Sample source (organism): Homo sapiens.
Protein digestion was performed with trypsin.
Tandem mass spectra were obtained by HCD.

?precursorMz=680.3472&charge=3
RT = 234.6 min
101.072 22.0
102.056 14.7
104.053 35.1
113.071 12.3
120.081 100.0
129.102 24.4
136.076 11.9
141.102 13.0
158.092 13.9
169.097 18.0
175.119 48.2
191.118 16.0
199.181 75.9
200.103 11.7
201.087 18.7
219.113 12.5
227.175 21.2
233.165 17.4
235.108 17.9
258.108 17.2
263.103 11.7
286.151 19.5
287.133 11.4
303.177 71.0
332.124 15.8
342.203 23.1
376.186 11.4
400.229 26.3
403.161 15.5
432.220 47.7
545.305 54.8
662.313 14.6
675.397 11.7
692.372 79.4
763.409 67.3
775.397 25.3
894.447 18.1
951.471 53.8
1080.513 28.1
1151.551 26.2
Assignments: [(175.119, "y(1)"), (303.177, "y(2)"), (432.220, "y(3)"), (545.305, "y(4)"), (692.372, "y(5)"), (763.409, "y(6)"), (894.447, "y(7)"), (951.471, "y(8)"), (1080.513, "y(9)"), (1151.551, "y(10)"), (227.175, "b(2)"), (342.203, "b(3)"), (775.397, "b(7)"), (158.092, "y(1)-NH3"), (286.151, "y(2)-NH3"), (199.181, "a(2)"), (191.118, "internal-AF-CO"), (200.103, "internal-AQ"), (201.087, "internal-AE"), (219.113, "internal-AF"), (235.108, "internal-FS"), (258.108, "internal-EQ"), (263.103, "internal-DF"), (287.133, "internal-SAQ"), (376.186, "internal-IDF"), (101.072, "imm(Q)"), (102.056, "imm(E)"), (104.053, "imm(M)"), (120.081, "imm(F)")]
Best hit: LIDFSAQIAEGMAFIEQR - very strong, 99%
Modifications: none
Formula: C91H143N23O28S
Neutral mass: 2038.020 Da
Stretches of unproven order: F4-Q7